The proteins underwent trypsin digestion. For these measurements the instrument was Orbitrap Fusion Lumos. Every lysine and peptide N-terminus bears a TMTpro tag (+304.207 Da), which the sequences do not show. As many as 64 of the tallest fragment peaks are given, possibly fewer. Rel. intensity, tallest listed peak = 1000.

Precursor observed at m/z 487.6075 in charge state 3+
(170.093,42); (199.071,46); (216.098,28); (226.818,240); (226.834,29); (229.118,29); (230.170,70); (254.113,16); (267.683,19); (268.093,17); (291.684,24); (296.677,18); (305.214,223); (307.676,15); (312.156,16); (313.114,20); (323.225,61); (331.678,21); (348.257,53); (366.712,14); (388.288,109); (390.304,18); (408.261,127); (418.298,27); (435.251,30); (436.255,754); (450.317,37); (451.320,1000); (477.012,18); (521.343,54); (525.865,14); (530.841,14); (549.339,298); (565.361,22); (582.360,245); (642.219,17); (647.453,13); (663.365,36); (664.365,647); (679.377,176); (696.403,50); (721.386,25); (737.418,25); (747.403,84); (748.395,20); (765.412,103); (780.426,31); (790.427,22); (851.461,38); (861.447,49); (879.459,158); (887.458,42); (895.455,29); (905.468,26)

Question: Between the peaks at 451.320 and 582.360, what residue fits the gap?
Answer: Gap 131.040: methionine (M), residue mass 131.040.

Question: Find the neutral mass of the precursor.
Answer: First m/z − 1.00728, then × 3: 1459.801 Da.

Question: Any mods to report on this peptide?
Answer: No.

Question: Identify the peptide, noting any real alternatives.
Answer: MLDTNMK
Probability correct: 0.99

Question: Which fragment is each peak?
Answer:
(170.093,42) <?>; (199.071,46) <?>; (216.098,28) <int(TN)>; (226.818,240) <?>; (226.834,29) <?>; (229.118,29) <int(LD)>; (230.170,70) <?>; (254.113,16) <?>; (267.683,19) <?>; (268.093,17) <?>; (291.684,24) <y_2++>; (296.677,18) <?>; (305.214,223) <intact tag>; (307.676,15) <?>; (312.156,16) <?>; (313.114,20) <?>; (323.225,61) <?>; (331.678,21) <?>; (348.257,53) <?>; (366.712,14) <?>; (388.288,109) <?>; (390.304,18) <?>; (408.261,127) <a_1+>; (418.298,27) <?>; (435.251,30) <?>; (436.255,754) <b_1+>; (450.317,37) <?>; (451.320,1000) <y_1+>; (477.012,18) <?>; (521.343,54) <a_2+>; (525.865,14) <?>; (530.841,14) <?>; (549.339,298) <b_2+>; (565.361,22) <?>; (582.360,245) <y_2+>; (642.219,17) <?>; (647.453,13) <?>; (663.365,36) <?>; (664.365,647) <b_3+>; (679.377,176) <y_3-NH3+>; (696.403,50) <y_3+>; (721.386,25) <?>; (737.418,25) <a_4+>; (747.403,84) <b_4-H2O+>; (748.395,20) <?>; (765.412,103) <b_4+>; (780.426,31) <y_4-NH3+>; (790.427,22) <?>; (851.461,38) <a_5+>; (861.447,49) <b_5-H2O+>; (879.459,158) <b_5+>; (887.458,42) <?>; (895.455,29) <y_5-NH3+>; (905.468,26) <?>